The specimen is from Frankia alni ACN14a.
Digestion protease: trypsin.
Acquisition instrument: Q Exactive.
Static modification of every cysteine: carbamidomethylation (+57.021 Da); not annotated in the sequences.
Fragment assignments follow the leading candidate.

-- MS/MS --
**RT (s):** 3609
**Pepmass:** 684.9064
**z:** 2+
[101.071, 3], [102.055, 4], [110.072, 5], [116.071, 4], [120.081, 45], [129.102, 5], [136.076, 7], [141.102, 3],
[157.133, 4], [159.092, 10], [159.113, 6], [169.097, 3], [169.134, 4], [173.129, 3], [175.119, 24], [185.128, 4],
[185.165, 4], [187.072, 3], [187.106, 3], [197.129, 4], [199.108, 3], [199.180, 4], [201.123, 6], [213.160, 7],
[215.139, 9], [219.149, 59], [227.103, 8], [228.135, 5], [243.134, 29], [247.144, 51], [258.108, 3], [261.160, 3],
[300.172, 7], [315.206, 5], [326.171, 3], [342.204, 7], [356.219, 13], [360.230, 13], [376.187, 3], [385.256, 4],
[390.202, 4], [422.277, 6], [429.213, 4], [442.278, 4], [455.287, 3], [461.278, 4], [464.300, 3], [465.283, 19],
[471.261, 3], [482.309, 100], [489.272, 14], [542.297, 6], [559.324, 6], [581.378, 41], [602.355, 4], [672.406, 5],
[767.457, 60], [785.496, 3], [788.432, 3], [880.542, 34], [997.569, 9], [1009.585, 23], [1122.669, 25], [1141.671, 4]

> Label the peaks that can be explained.
y(1)+ (175.119), y(3)+ (385.256), y(4)+ (482.309), y(5)+ (581.378), y(6)+ (767.457), y(7)+ (880.542), y(8)+ (1009.585), y(9)+ (1122.669), b(2)+ (247.144), b(3)+ (360.230), b(4)+ (489.272), b(5)+ (602.355), b(6)+ (788.432), y(4)-H2O+ (464.300), y(4)-NH3+ (465.283), b(4)-H2O+ (471.261), a(2)+ (219.149), a(4)+ (461.278), internal VP-CO (169.134), internal VL-CO (185.165), internal VP (197.129), internal VL (213.160), internal LE-CO (215.139), internal LE (243.134), internal LW (300.172), internal VLE (342.204), internal LEL (356.219), internal ELW (429.213), internal VLEL (455.287), internal LELW (542.297), immonium E (102.055), immonium F (120.081), immonium W (159.092)

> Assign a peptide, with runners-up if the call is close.
FVLELWVPPIR
Certainty: 99%

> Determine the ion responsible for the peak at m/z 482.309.
m/z 482.309 is assigned as y(4)+, that is, the last 4 residues (PPIR), charge 1+.